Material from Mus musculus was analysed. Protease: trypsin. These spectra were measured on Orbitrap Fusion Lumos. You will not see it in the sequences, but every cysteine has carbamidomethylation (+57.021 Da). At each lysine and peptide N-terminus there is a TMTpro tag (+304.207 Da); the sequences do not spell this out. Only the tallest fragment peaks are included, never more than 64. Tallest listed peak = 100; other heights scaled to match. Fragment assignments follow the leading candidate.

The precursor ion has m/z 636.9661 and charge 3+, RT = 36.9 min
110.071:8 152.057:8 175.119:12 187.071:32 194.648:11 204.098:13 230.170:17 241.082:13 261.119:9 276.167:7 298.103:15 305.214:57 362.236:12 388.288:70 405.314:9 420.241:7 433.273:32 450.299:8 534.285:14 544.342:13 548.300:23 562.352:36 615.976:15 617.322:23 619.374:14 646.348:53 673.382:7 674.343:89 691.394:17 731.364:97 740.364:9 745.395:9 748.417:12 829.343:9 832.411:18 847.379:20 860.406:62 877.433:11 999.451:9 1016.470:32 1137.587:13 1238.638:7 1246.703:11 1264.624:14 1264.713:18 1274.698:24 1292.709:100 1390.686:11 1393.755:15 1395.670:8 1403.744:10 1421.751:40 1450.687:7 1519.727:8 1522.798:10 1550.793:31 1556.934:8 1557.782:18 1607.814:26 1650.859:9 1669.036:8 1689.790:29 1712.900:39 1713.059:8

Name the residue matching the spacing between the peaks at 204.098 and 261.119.
The difference is 57.021, which corresponds to glycine (G), residue mass 57.021.

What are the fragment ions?
- y2, 204.10
- y3, 261.12
- b1, 362.24
- b2, 433.27
- b3, 548.30
- b6, 829.34
- b8, 1390.69
- b9, 1519.73
- y2-NH3, 187.07
- b4-H3PO4, 617.32
- b5-H3PO4, 674.34
- b6-H3PO4, 731.36
- b7-H3PO4, 860.41
- b8-H3PO4, 1292.71
- b9-H3PO4, 1421.75
- b10-H3PO4, 1550.79
- b11-H3PO4, 1607.81
- int. EK-H2O, 544.34
- int. EK, 562.35
- int. GEK, 619.37
- int. EKE-H2O, 673.38
- int. EKE, 691.39
- int. GEKE, 748.42
- tag ion, 305.21

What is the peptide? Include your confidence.
GADS[+79.9663]GGEKEEGAN
Match probability: 99%
Other possibilities: nothing close